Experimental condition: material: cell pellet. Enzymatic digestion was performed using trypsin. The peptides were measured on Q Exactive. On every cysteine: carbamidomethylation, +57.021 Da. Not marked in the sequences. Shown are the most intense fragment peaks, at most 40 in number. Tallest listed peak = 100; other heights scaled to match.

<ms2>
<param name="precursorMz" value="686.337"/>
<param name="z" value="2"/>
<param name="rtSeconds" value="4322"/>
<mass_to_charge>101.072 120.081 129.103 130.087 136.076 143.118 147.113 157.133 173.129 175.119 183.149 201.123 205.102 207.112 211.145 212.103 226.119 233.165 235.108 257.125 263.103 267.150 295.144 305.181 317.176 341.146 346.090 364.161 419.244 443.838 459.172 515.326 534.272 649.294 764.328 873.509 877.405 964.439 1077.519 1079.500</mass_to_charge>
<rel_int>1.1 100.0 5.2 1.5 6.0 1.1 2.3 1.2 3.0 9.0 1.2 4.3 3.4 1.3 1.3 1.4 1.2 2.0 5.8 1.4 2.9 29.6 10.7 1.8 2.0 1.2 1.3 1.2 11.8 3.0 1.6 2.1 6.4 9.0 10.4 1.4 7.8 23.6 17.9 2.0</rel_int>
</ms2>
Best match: FFLSLDDDLMR 0.99
Modified residues: none; Formula: C62H94N14O19S; Explained intensity: 82%; Bond coverage: 8 of 10; Residues whose order the peaks leave open: L9-M10
Peaks accounted for:
m/z 120.081: imm F
m/z 173.129: int(LS-CO)
m/z 175.119: y(1)
m/z 201.123: int(LS)
m/z 267.150: a(2)
m/z 295.144: b(2)
m/z 346.090: int(DDD)
m/z 419.244: y(3)
m/z 459.172: int(LDDD)
m/z 534.272: y(4)
m/z 649.294: y(5)
m/z 764.328: y(6)
m/z 877.405: y(7)
m/z 964.439: y(8)
m/z 1077.519: y(9)